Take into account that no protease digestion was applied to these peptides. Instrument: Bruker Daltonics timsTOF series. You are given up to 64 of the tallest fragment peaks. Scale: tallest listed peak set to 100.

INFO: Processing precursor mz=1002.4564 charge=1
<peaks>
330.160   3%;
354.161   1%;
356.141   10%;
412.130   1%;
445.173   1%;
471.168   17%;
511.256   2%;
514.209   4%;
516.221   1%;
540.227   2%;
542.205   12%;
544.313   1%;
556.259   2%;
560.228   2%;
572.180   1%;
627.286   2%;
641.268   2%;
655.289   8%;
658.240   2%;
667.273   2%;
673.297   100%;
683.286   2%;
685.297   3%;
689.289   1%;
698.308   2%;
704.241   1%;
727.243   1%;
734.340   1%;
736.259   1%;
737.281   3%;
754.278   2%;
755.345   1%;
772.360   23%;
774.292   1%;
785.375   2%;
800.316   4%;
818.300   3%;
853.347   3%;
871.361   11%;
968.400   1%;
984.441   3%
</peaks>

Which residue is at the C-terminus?
That is leucine or isoleucine (L/I).

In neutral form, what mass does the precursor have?
(m/z − 1.00728) × 1 = 1001.449 Da.

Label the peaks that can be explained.
  673.297 y6
  772.360 y7 +V
  330.160 b3 +TEV
  556.259 b5 +PE
  685.297 b6 +E
  800.316 b7 +D
  871.361 b8 +A
  655.289 y6-18
  667.273 b6-18
  853.347 b8-18
  984.441 parent-18
  356.141 PEE internal
  471.168 PEED internal
  542.205 PEEDA internal

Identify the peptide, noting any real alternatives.
TEVPEEDAL
Confidence: 0.99
Alternative assignments: none

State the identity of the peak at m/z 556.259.
Ion b5 is the peak at m/z 556.259: the first 5 residues (TEVPE), charge 1+.